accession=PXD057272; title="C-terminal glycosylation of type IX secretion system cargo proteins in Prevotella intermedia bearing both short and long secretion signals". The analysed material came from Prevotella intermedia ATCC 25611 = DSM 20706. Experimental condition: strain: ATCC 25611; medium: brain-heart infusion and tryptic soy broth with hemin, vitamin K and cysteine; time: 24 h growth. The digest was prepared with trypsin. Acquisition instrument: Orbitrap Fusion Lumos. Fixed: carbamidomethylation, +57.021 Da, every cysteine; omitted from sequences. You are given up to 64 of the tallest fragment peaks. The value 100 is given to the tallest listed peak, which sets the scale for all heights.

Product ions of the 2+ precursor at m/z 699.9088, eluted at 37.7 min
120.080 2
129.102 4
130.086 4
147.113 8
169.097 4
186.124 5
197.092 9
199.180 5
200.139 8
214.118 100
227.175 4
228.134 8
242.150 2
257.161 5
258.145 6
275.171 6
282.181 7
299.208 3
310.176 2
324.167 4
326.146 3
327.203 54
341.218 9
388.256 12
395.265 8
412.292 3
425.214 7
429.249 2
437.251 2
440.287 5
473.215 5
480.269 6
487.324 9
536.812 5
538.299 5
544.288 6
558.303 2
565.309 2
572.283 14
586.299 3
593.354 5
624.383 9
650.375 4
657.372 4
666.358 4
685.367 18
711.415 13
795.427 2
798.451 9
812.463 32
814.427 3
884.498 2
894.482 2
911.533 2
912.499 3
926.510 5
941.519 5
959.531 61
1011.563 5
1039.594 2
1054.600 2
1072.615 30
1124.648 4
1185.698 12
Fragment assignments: y1 +K 147.113, y2 +Q 275.171, y3 +L 388.256, y4 +V 487.324, y5 +H 624.383, y6 +S 711.415, y7 +T 812.463, y8 +F 959.531, y8++ 480.269, y9 +L 1072.615, y9++ 536.812, y10 +L 1185.698, y10++ 593.354, y11++ +N 650.375, b2 +VN 214.118, b3 +L 327.203, b4 +L 440.287, b8 912.499, b9 +V 1011.563, b10 +L 1124.648, y1-H2O 129.102, y1-NH3 130.086, y2-H2O 257.161, y2-NH3 258.145, y8-H2O 941.519, y9-H2O 1054.600, b2-NH3 197.092, b3-NH3 310.176, b8-H2O 894.482, a2 186.124, a3 299.208, a4 412.292, a8 884.498, LL-CO internal 199.180, NL-CO internal 200.139, LL internal 227.175, NL internal 228.134, LQ internal 242.150, SHV internal 324.167, TSH internal 326.146, NLL internal 341.218, TSHV internal 425.214, SHVL internal 437.251, FTSH internal 473.215, F immonium 120.080
Possible peptides:
  VNLLFTSHVLQK (secure, 99%)
PTMs: none | Formula: C65H107N17O17 | Theoretical neutral mass: 1397.8031 Da | Bond coverage: 11 of 11 | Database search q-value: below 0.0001 | Order taken from the database: none